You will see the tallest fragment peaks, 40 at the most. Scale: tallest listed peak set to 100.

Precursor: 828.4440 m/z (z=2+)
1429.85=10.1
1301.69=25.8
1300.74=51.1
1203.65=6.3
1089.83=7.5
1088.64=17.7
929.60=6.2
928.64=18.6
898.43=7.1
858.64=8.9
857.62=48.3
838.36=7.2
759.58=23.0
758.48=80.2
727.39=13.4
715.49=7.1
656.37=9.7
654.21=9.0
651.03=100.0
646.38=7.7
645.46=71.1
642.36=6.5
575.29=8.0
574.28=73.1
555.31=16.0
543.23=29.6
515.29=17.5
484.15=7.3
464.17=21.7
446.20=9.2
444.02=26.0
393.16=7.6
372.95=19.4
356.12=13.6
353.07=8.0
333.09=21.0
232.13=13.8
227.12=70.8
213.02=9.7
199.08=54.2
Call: LLEPDC(+57.02)AVLAGAITGR
Reliability: secure
Lower-ranked matches: none in contention
Molecular formula: C71H122N20O23S
Matched intensity: 78%
Bond coverage: 12 of 15
From protein: 1-(5-phosphoribosyl)-5-[(5-phosphoribosylamino)methylideneamino] imidazole-4-carboxamide isomerase (hisA, A0A1S1P8S8)
Measured neutral mass: 1654.873 Da
What each peak is: y2 (232.13), y3 (333.09), y4 (446.20), y6 (574.28), y7 (645.46), y8 (758.48), y9 (857.62), y10 (928.64), y11 (1088.64), y12 (1203.65), y13 (1300.74), y13++ (651.03), y14 (1429.85), y14++ (715.49), b2 (227.12), b3 (356.12), b8 (898.43), a2 (199.08), y6 isotope (575.29), y7 isotope (646.38), y8 isotope (759.58), y9 isotope (858.64), y10 isotope (929.60), y11 isotope (1089.83), y13 isotope (1301.69)

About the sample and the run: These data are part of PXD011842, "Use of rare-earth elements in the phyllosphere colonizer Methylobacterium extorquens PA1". This sample is of Methylorubrum extorquens PA1 origin. Sample details: strain: PA1; material: bacterial cells. Proteins were subjected to digestion with trypsin. The fragmentation method was HCD, and the measurements were made on Orbitrap Fusion. The fragment scans are low resolution (about ±0.5 m/z).